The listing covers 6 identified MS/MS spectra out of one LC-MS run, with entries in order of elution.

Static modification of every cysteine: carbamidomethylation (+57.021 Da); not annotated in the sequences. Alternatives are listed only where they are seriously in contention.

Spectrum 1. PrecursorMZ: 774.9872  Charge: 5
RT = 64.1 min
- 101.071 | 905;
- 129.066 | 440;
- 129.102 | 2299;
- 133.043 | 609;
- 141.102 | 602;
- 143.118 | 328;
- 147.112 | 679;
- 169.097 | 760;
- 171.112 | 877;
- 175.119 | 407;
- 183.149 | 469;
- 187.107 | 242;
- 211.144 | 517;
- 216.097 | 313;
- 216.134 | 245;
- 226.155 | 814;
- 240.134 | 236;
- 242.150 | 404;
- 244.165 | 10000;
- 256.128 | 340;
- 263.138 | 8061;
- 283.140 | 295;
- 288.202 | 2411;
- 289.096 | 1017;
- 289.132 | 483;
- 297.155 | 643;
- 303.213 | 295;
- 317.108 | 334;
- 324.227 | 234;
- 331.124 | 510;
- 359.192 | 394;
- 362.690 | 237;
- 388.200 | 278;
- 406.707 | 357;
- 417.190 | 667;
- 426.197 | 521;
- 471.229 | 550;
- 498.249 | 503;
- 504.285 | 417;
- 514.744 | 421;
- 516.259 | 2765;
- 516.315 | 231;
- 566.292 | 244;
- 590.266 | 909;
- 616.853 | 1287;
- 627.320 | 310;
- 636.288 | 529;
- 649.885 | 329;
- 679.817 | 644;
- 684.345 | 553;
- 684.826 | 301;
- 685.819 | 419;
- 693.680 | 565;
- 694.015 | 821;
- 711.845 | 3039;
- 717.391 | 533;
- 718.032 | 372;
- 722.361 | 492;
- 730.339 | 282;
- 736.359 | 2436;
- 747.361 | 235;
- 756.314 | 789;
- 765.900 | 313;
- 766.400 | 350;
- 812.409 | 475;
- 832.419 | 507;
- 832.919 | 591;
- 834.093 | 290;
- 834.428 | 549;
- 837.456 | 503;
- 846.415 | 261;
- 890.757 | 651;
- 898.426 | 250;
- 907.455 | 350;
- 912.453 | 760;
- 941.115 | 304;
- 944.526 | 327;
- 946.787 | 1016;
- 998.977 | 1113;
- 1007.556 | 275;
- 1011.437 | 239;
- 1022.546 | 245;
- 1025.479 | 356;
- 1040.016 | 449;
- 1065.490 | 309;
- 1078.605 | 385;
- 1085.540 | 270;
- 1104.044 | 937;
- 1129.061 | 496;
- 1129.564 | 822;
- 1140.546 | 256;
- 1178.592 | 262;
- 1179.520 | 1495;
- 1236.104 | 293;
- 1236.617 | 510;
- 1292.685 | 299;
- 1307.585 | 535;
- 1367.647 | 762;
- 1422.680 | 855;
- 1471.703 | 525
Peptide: GACKVPAQESQDVSGSRPAAPLIGAPANSEDTHLVDPK isolated at M+1, 90%
Precursor neutral mass: 3869.900 Da (M+1 peak)
Peak annotations: {"a2": 101.07, "b2": 129.07, "y1-H2O": 129.10, "imm. C(cam)": 133.04, "y1": 147.11, "y2-H2O": 226.16, "internal PAA": 240.13, "internal IGA": 242.15, "y2": 244.17, "internal PAN": 283.14, "b3": 289.10, "internal PAQ": 297.16, "internal PLI": 324.23, "internal SQD": 331.12, "y3": 359.19, "internal CKV": 388.20, "b8 2+": 406.71, "b4": 417.19, "internal PAQE": 426.20, "b9 2+": 471.23, "b5-H2O": 498.25, "b10 2+": 514.74, "b5": 516.26, "b12 2+": 636.29, "b7": 684.35, "b13 2+": 685.82, "y13 2+": 711.85, "b22 3+": 736.36, "y14 2+": 747.36, "b8": 812.41, "y16 2+": 832.42, "y16 2+ iso1": 832.92, "y25 3+": 834.09, "y25 3+ iso1": 834.43, "y8-NH3": 907.46, "b20 2+": 998.98, "b22 2+": 1104.04, "y10": 1140.55, "y13": 1422.68}

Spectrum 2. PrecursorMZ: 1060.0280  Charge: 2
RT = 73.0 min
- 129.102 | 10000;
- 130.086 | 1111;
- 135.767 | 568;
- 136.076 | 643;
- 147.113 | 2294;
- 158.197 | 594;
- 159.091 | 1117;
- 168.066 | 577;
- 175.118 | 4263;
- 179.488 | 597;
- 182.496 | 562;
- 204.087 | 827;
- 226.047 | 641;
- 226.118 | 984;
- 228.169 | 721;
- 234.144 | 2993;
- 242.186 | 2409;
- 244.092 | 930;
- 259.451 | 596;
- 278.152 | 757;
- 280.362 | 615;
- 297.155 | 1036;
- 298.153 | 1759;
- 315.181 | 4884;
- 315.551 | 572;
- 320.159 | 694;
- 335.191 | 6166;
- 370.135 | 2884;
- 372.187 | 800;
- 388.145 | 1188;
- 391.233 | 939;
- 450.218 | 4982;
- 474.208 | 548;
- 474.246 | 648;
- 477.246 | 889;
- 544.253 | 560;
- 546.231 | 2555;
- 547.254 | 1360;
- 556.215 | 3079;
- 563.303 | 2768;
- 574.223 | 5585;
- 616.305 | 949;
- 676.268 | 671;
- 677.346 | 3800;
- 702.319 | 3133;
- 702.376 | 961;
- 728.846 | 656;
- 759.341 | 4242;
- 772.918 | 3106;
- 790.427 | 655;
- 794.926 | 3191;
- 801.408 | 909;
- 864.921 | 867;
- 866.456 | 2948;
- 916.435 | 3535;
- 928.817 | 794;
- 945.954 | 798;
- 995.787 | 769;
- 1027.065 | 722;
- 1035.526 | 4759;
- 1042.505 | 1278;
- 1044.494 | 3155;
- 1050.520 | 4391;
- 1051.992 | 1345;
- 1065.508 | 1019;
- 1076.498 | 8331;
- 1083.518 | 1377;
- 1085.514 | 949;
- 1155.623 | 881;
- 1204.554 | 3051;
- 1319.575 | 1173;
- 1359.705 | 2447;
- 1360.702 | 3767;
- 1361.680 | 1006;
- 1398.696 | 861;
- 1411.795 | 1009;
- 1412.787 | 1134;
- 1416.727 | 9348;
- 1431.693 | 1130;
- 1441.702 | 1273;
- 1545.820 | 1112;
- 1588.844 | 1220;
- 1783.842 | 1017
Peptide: GSGGEWKGPQVSSALNLDTSK isolated at M+1, 90%
Precursor neutral mass: 2118.041 Da (M+1 peak)
Peak annotations: {"y1-H2O": 129.10, "y1-NH3": 130.09, "y1": 147.11, "imm. W": 159.09, "internal PQ": 226.12, "y2": 234.14, "internal GGE": 244.09, "internal WK": 315.18, "y3": 335.19, "b5-H2O": 370.14, "b5": 388.15, "y4": 450.22, "a6": 546.23, "b6-H2O": 556.22, "y5": 563.30, "b6": 574.22, "y6": 677.35, "b7": 702.32, "b8": 759.34, "y15 2+": 772.92, "y7": 790.43, "y10": 1035.53, "parent-H2O 2+": 1050.52, "b11-H2O": 1065.51, "b11": 1083.52, "y13": 1359.71, "y13 iso1": 1360.70, "y14": 1416.73, "b15": 1441.70, "b18": 1783.84}

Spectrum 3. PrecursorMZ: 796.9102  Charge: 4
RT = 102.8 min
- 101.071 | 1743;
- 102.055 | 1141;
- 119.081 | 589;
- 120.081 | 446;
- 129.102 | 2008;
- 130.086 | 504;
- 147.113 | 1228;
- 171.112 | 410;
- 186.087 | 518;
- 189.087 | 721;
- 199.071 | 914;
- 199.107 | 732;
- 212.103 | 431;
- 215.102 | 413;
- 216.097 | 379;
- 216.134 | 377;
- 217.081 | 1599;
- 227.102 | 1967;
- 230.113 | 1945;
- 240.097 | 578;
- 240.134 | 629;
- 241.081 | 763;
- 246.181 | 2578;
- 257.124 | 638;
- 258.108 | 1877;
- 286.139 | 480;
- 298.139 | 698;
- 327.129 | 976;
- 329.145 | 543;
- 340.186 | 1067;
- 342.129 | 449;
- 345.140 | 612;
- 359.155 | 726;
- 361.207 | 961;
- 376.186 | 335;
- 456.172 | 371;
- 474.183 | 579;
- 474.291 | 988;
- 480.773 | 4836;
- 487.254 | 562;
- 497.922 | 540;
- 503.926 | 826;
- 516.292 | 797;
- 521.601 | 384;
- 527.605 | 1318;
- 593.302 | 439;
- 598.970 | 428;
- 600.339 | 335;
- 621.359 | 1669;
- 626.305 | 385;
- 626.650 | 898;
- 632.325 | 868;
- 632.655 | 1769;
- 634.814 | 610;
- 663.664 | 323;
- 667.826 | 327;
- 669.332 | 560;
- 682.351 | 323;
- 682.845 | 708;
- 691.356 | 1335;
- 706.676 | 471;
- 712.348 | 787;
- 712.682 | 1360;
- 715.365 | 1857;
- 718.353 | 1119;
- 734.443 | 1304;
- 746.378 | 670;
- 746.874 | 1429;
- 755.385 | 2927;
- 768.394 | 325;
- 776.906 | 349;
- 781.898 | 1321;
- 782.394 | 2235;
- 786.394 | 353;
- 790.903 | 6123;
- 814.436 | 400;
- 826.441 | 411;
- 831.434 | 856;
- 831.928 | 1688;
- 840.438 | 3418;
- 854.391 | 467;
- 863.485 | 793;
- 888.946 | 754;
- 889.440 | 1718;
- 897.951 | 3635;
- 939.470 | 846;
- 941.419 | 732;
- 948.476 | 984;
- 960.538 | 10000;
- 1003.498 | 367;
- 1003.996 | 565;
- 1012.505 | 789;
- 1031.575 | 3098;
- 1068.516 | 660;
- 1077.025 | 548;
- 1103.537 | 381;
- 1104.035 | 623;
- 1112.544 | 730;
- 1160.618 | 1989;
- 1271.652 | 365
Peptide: QGASKPSRPTEEIQAVDTQEAPEIFLDVK isolated at M+1, 90%
Precursor neutral mass: 3183.612 Da (M+1 peak)
Peak annotations: {"a1": 101.07, "imm. E": 102.06, "imm. F": 120.08, "y1-H2O": 129.10, "y1-NH3": 130.09, "y1": 147.11, "internal AV": 171.11, "b2": 186.09, "internal DT-CO": 189.09, "internal DT-H2O": 199.07, "internal PT": 199.11, "internal TQ-H2O": 212.10, "internal VD": 215.10, "internal GAS": 216.10, "internal SK": 216.13, "internal DT": 217.08, "internal PE": 227.10, "internal TQ": 230.11, "b3-NH3": 240.10, "y2": 246.18, "b3": 257.12, "internal QE": 258.11, "internal AVD": 286.14, "internal EAP": 298.14, "b4-NH3": 327.13, "internal QEA": 329.15, "internal PEI": 340.19, "internal DTQ": 345.14, "internal TQE": 359.16, "y3": 361.21, "internal FLD": 376.19, "internal DTQE": 474.18, "y4": 474.29, "y8 2+": 480.77, "internal PEIF": 487.25, "b14 3+": 503.93, "y9 2+": 516.29, "b15 3+": 527.61, "b17 3+": 598.97, "internal PEIFL": 600.34, "y5": 621.36, "b12-NH3 2+": 626.31, "b18 3+": 632.66, "b12 2+": 634.81, "b13-H2O 2+": 682.35, "b13-NH3 2+": 682.85, "b13 2+": 691.36, "internal PEIFLD": 715.37, "b20 3+": 718.35, "y6": 734.44, "b14-H2O 2+": 746.38, "b14-NH3 2+": 746.87, "b14 2+": 755.39, "b15-H2O 2+": 781.90, "b15-NH3 2+": 782.39, "b15 2+": 790.90, "b16-H2O 2+": 831.43, "b16-NH3 2+": 831.93, "b16 2+": 840.44, "y7": 863.49, "b17-H2O 2+": 888.95, "b17-NH3 2+": 889.44, "b17 2+": 897.95, "b18-H2O 2+": 939.47, "b18 2+": 948.48, "y8": 960.54, "b19-H2O 2+": 1003.50, "b19-NH3 2+": 1004.00, "b19 2+": 1012.51, "y9": 1031.58, "b20-NH3 2+": 1068.52, "b20 2+": 1077.03, "b21-H2O 2+": 1103.54, "b21-NH3 2+": 1104.04, "b21 2+": 1112.54, "y10": 1160.62, "y11-NH3": 1271.65}

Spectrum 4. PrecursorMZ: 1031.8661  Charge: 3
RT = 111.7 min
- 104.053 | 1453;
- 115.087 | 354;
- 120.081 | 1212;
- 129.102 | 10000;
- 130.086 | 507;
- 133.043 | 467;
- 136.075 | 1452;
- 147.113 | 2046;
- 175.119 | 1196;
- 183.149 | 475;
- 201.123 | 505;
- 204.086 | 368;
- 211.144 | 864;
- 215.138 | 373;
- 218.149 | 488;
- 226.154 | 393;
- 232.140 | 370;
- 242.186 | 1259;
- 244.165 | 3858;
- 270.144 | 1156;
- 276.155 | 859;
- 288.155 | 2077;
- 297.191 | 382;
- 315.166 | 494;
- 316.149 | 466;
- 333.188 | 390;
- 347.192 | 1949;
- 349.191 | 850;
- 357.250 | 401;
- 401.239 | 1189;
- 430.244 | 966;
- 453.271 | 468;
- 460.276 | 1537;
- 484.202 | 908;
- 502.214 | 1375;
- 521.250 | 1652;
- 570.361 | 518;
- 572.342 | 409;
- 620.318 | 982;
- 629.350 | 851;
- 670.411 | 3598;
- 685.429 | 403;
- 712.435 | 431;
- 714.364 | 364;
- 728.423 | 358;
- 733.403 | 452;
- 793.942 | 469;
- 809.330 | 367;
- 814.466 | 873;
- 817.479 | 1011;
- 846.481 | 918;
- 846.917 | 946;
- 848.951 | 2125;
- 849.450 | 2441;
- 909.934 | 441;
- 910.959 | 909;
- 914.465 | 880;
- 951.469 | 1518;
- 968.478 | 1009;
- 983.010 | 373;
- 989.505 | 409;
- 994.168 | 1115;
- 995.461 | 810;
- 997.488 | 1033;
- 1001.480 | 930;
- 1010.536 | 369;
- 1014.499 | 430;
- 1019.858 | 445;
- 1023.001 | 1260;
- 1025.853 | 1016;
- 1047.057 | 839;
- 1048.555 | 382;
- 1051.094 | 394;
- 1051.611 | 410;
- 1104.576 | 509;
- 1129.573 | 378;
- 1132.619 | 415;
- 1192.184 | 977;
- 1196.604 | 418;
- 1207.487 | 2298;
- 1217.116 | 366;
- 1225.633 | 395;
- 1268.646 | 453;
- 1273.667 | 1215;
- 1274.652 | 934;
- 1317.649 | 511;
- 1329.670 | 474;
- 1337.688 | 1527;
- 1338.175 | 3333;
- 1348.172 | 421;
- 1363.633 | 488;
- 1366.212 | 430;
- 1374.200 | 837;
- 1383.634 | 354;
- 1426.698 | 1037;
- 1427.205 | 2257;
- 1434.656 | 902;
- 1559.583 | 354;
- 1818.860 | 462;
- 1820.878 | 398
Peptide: LKGTEDELDKYSEALKDAQEKLELAEK, 99%
Precursor neutral mass: 3092.576 Da
Peak annotations: {"y1-H2O": 129.10, "y1-NH3": 130.09, "imm. Y": 136.08, "y1": 147.11, "b2": 242.19, "y2": 276.16, "internal KDA": 315.17, "y3": 347.19, "y4": 460.28, "b15 2+": 846.92, "y15-H2O 2+": 848.95, "y15-NH3 2+": 849.45, "b16 2+": 910.96, "y25 3+": 951.47, "b17 2+": 968.48, "y17 2+": 983.01, "y26 3+": 994.17, "b9": 1001.48, "parent-H2O 3+": 1025.85, "y18 2+": 1047.06, "y19 2+": 1104.58, "b10": 1129.57, "b21 2+": 1196.60, "y21-NH3 2+": 1217.12, "y21 2+": 1225.63, "y11": 1273.67, "b23 2+": 1317.65, "b24 2+": 1374.20, "y25 2+": 1426.70, "y25 2+ iso1": 1427.21}

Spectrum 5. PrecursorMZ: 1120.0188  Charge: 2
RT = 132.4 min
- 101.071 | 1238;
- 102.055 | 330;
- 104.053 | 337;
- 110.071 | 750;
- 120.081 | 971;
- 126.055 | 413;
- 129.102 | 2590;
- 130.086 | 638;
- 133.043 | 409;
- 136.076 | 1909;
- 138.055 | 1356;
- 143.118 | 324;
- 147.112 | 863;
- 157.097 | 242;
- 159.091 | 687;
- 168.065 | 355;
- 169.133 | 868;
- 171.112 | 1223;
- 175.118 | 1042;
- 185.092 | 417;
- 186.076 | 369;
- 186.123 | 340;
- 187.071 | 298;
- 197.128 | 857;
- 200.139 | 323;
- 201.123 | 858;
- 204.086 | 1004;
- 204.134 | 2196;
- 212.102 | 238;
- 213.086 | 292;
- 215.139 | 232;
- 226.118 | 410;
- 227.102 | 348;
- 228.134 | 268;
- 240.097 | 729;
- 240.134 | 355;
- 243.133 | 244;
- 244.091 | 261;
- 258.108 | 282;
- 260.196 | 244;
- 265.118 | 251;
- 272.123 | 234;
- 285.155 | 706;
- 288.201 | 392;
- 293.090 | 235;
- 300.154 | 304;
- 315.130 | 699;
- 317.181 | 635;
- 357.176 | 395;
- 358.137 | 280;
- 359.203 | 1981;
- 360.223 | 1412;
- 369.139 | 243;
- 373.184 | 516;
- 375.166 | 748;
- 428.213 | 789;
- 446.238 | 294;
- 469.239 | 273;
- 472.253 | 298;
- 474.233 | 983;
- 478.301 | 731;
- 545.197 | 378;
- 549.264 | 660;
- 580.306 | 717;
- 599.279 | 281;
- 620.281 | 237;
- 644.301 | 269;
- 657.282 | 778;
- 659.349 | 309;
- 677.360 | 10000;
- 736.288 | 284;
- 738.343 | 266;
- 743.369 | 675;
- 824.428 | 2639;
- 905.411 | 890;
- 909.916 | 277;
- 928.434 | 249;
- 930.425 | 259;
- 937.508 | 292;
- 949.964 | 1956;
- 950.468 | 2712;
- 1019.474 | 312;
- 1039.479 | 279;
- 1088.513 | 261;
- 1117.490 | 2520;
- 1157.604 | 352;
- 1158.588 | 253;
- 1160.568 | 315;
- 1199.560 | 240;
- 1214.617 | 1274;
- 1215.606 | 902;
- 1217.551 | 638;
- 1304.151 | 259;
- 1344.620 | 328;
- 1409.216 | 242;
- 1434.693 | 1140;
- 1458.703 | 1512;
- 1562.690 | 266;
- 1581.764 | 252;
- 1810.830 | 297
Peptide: LGEQGGDFGYGGYLFPGYGVGK isolated at M+1, 85%
Precursor neutral mass: 2238.023 Da (M+1 peak)
Peak annotations: {"imm. Q": 101.07, "imm. E": 102.06, "imm. F": 120.08, "y1-H2O": 129.10, "y1-NH3": 130.09, "imm. Y": 136.08, "a2": 143.12, "y1": 147.11, "b2": 171.11, "y2-H2O": 186.12, "y2": 204.13, "b3": 300.15, "internal GEQ": 315.13, "internal QGGD": 358.14, "y4": 360.22, "internal PGYG": 375.17, "b4": 428.21, "internal PGYGV": 474.23, "y6": 580.31, "b7": 657.28, "y7": 677.36, "y8": 824.43, "y9": 937.51, "y11": 1157.60, "y12": 1214.62, "y14": 1434.69, "y15": 1581.76, "y18": 1810.83}

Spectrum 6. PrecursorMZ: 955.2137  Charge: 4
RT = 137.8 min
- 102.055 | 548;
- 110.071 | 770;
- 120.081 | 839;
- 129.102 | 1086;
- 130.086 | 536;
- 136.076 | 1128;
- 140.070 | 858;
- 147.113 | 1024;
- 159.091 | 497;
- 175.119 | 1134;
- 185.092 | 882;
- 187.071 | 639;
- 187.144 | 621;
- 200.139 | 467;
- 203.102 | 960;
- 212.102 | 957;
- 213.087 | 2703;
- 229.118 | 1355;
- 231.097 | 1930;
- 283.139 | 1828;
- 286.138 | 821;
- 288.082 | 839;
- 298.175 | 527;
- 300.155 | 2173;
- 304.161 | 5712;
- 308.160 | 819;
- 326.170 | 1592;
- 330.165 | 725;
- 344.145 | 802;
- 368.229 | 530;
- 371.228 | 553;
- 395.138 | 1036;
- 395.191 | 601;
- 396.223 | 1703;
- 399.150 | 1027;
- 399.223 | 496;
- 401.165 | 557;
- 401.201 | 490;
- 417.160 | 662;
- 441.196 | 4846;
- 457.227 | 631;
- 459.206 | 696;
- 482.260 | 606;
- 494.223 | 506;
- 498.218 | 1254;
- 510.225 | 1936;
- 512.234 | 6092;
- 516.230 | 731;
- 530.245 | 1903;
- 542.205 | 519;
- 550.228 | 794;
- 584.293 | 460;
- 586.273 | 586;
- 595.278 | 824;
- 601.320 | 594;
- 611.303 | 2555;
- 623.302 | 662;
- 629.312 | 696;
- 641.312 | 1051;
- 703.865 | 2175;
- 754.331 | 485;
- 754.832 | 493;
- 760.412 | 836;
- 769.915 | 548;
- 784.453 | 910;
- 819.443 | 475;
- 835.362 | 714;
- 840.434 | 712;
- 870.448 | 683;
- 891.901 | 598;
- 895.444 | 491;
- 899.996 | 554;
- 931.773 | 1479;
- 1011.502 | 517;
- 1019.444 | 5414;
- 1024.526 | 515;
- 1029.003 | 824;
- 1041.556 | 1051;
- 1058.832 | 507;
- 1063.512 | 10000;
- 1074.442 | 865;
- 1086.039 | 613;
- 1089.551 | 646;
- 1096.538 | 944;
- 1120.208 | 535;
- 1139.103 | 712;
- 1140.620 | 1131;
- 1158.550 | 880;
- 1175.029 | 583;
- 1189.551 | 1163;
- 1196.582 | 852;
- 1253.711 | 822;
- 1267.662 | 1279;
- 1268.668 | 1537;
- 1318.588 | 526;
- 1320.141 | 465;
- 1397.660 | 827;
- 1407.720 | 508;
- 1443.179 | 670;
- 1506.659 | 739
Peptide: ETIDAVPNAIPGRTDIELEIYGMEGIPEKDMDER isolated at M+1, 90%
Precursor neutral mass: 3816.826 Da (M+1 peak)
Peak annotations: {"a1": 102.06, "imm. Y": 136.08, "y1": 175.12, "internal DA": 187.07, "a2": 203.10, "internal PN": 212.10, "b2-H2O": 213.09, "internal ID": 229.12, "b2": 231.10, "internal PNA": 283.14, "internal DAV": 286.14, "internal IDA": 300.16, "y2": 304.16, "b3-H2O": 326.17, "internal TID": 330.17, "internal PNAI": 396.22, "internal IDAV": 399.22, "internal TIDA": 401.20, "b4-H2O": 441.20, "b4": 459.21, "y8 2+": 510.23, "b5-H2O": 512.23, "b5": 530.25, "y4": 550.23, "y10-H2O 2+": 586.27, "y10 2+": 595.28, "a6": 601.32, "b6-H2O": 611.30, "b6": 629.31, "y14 2+": 835.36, "y15 2+": 891.90, "y24 3+": 931.77, "y8": 1019.44, "b10": 1024.53, "y28 3+": 1063.51, "y29 3+": 1096.54, "y30 3+": 1120.21, "y31 3+": 1158.55, "y10": 1189.55, "y11": 1318.59, "y13": 1506.66}

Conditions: The biological source of the sample is Homo sapiens. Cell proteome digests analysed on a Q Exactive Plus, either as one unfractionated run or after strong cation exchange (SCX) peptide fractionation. Proteolysis: trypsin. Precursors were fragmented using HCD.